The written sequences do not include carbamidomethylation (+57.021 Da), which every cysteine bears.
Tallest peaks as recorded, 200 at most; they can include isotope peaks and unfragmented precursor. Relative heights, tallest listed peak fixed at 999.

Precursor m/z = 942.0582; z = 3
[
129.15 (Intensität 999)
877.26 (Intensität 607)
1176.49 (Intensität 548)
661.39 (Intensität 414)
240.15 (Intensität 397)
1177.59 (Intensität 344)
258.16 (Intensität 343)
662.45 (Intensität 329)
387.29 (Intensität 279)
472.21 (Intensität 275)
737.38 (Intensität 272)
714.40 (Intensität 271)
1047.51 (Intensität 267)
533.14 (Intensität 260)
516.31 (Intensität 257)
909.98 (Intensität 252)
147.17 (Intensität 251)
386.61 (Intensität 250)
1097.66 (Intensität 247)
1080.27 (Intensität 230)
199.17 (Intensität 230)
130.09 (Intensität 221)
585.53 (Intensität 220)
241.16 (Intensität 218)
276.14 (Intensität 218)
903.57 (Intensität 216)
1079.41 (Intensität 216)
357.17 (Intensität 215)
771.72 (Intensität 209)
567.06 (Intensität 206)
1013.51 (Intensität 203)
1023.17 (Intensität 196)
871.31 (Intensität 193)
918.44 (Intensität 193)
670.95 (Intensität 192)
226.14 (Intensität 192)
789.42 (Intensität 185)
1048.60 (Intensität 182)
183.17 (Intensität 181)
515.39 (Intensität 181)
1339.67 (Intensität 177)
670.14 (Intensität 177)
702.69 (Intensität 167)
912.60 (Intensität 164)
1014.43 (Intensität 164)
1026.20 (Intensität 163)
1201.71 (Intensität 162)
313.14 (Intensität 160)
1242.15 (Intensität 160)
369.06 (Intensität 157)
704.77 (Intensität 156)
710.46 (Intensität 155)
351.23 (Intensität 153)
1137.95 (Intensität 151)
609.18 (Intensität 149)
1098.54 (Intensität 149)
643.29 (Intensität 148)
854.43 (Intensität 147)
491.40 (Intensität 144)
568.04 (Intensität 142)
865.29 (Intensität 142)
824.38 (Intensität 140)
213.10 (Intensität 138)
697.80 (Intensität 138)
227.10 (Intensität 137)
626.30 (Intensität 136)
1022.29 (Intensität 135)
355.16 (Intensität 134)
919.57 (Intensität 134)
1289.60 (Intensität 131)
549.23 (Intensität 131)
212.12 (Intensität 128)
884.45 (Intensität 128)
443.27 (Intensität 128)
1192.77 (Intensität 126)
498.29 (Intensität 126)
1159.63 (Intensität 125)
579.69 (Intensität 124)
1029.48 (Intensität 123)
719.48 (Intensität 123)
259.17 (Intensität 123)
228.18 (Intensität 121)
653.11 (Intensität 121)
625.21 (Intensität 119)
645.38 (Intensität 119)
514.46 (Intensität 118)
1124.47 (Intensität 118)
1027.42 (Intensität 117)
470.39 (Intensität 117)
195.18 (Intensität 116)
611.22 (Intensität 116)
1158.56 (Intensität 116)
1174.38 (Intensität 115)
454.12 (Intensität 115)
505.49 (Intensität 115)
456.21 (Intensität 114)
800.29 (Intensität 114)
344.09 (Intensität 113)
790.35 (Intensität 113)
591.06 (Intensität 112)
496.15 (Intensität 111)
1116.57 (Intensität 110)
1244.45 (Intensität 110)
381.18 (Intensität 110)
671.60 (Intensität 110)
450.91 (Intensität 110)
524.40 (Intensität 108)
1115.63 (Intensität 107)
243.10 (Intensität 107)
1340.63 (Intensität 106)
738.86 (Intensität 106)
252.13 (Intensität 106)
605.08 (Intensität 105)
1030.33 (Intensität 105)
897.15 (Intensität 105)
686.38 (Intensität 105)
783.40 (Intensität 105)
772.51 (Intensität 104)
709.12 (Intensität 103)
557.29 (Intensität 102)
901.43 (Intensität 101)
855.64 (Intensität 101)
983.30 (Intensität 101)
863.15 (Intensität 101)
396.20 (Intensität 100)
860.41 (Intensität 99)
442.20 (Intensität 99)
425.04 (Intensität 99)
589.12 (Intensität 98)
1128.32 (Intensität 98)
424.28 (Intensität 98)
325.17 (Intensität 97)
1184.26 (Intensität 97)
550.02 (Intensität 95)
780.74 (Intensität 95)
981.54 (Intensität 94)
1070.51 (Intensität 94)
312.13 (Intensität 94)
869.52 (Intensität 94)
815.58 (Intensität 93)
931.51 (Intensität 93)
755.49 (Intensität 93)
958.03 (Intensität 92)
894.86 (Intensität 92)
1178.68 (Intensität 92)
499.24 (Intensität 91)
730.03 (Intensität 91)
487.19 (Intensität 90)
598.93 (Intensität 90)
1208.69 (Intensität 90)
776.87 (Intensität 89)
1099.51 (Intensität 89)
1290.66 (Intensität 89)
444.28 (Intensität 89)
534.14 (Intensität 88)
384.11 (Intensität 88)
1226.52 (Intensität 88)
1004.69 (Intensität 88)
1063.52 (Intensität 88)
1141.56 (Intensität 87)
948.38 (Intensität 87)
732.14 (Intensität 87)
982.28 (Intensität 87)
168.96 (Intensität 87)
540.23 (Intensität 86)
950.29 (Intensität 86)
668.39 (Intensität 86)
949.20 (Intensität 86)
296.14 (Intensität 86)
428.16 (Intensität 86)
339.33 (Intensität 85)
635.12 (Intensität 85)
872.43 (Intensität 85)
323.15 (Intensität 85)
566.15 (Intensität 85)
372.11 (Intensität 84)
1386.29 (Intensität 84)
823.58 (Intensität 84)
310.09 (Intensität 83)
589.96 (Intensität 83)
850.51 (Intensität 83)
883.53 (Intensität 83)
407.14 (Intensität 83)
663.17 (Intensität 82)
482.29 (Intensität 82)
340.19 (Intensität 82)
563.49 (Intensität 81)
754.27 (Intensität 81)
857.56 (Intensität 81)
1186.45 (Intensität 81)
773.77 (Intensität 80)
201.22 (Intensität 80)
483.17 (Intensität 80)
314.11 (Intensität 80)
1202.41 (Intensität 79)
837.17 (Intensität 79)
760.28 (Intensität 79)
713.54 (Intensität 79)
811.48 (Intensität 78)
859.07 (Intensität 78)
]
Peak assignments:
mz,ion
129.15,y1-H2O+
1176.49,y9+
661.39,y5+
1177.59,y9+ isotope
258.16,y2-H2O+
472.21,b4+
714.40,b6+
1047.51,y8+
147.17,y1+
276.14,y2+
357.17,b3+
918.44,y7+
789.42,y6+
1048.60,y8+ isotope
1339.67,b21++ or y21-H2O++
919.57,y7+ isotope
1289.60,y10+
1124.47,b9+
1158.56,y9-H2O+
790.35,y6+ isotope
783.40,b7-H3PO4+
859.07,y14-H3PO4++
Peptide matches:
  KVEDIES(ph)ENES(ph)DIEEEQKQEEK | 99%
Modifications: phosphorylation on S7 and phosphorylation on S11
Calculated mass: 2823.1260 Da
Mass error: +9.5 ppm
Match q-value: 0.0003
From protein: Pre-rRNA-processing protein ESF2 (ESF2, P53743)
Protein positions: 41-62
Species: Saccharomyces cerevisiae
Order taken from the database: K1-E3, I5-E6, S7-N9, E10-D12, K18-E20

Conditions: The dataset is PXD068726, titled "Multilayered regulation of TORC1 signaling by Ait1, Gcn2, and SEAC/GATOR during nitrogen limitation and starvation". Sample source (organism): Saccharomyces cerevisiae. The peptides result from digestion with trypsin. Measured on Orbitrap Fusion Lumos. MS2 resolution: low (0.5 m/z tolerance).